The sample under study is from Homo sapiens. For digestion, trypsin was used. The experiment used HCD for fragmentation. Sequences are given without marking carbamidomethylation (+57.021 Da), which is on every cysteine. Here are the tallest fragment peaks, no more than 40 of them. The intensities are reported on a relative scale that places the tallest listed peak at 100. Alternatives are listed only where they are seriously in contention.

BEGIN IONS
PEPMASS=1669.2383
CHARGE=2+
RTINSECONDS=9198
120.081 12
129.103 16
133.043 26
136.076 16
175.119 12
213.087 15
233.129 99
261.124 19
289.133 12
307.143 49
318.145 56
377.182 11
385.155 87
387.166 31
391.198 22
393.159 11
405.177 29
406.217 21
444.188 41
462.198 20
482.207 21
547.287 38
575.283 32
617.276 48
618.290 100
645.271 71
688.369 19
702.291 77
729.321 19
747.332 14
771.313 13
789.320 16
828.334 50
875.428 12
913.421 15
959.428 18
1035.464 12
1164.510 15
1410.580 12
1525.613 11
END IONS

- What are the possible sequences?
  [Gln->pyro-Glu]-QICPYGSGIIVGPDDSAVDMDECKEPDVCK
ID confidence: confident

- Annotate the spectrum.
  {"129.103": "y1-18", "133.043": "Imm-C(cam)", "136.076": "Imm-Y", "213.087": "PD internal", "233.129": "PY-28 internal", "261.124": "PY internal", "289.133": "y2-18", "307.143": "y2", "318.145": "PYG internal", "385.155": "b3", "405.177": "PYGS internal", "406.217": "y3", "462.198": "PYGSG internal", "482.207": "b4", "575.283": "PYGSGI internal", "617.276": "a5", "618.290": "y5", "645.271": "b5", "702.291": "b6", "729.321": "y6-18", "747.332": "y6", "771.313": "b7-18", "789.320": "b7", "828.334": "b8-18", "875.428": "y7", "959.428": "b9", "1035.464": "y8", "1164.510": "y9", "1410.580": "y11", "1525.613": "y12"}